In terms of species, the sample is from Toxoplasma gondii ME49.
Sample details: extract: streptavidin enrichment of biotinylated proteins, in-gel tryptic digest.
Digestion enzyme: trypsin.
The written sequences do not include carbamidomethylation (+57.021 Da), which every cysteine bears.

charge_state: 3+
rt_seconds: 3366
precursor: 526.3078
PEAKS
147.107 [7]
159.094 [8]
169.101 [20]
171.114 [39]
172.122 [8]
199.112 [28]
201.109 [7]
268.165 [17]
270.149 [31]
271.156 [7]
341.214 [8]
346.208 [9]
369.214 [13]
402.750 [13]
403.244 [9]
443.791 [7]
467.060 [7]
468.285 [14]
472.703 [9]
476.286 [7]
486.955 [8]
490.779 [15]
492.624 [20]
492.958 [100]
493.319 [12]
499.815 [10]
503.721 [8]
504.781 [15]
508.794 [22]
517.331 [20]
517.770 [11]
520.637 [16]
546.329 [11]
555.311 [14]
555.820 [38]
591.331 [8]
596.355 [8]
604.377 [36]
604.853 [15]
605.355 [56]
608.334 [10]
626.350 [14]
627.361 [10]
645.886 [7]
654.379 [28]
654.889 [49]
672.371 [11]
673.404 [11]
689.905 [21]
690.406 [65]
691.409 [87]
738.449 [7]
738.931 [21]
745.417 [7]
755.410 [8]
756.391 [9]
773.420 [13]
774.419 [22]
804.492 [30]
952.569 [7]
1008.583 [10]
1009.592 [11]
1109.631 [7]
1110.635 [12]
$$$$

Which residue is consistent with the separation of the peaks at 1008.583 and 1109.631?
The observed gap, 101.048, agrees with the residue mass of threonine (T), 101.048.

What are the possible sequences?
TPAVVTGFLSSTLRK 0.99

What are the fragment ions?
604.38 [y5]; 691.41 [y6]; 346.21 [y6++]; 804.49 [y7]; 402.75 [y7++]; 476.29 [y8++]; 1008.58 [y9]; 1109.63 [y10]; 604.85 [y11++]; 689.91 [y13++]; 492.62 [y14+++]; 369.21 [b4]; 468.29 [b5]; 626.35 [b7]; 773.42 [b8]; 673.40 [y6-H2O]; 608.33 [b7-H2O]; 755.41 [b8-H2O]; 171.11 [a2]; 268.17 [int. PAV]; 1009.59 [y9 isotope]